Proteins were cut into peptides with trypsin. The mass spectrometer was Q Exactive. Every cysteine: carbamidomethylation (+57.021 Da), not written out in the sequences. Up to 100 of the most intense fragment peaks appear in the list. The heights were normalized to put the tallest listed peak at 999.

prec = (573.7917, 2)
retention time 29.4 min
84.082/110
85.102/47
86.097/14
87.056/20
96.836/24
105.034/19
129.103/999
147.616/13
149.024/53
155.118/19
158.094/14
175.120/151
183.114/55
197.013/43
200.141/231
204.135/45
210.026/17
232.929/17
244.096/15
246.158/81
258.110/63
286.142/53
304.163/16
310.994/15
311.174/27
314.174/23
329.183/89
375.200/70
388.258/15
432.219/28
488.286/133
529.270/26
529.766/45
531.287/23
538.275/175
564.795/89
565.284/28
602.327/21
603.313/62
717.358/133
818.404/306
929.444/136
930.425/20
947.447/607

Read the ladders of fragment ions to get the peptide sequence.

At charge 2+, a precursor m/z of 573.7917 gives a neutral mass of 1145.569 Da.

y ions in order from the C-terminus, measured from water plus a proton (19.018):
y1 175.120: +156.102 = R
y2 304.163: +129.043 = E
y3 375.200: +71.037 = A
y4 488.286: +113.086 = L/I
y5 603.313: +115.027 = D
y6 717.358: +114.045 = N
y7 818.404: +101.046 = T
y8 947.447: +129.043 = E
Beyond the last y ion, up to the whole peptide (MH+): 199.13 = tentatively A + K, order unknown

Starting from a proton (1.007), the b series reads from the N-terminus:
b2 200.141: +199.134 = tentatively A + K, order unknown
b3 329.183: +129.042 = E

These steps get as far as {199.134}ETNDLAER, leaving the gaps open. Any L could be I.

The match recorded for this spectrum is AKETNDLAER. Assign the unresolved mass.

- AK: calculated 199.132, observed 199.134
The whole peptide comes to 1145.568 Da, against 1145.569 measured.

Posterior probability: 0.99
Interpreted peaks:
- 84.082: imm K-NH3
- 86.097: imm L/I
- 87.056: imm N
- 158.094: y1-NH3+
- 175.120: y1+
- 183.114: b2-NH3+
- 200.141: b2+
- 304.163: y2+
- 311.174: b3-H2O+
- 314.174: int(LAE)
- 329.183: b3+
- 375.200: y3+
- 488.286: y4+
- 529.270: y9-H2O++
- 529.766: y9-NH3++
- 538.275: y9++
- 565.284: precursor-NH3++
- 603.313: y5+
- 717.358: y6+
- 818.404: y7+
- 929.444: y8-H2O+
- 930.425: y8-NH3+
- 947.447: y8+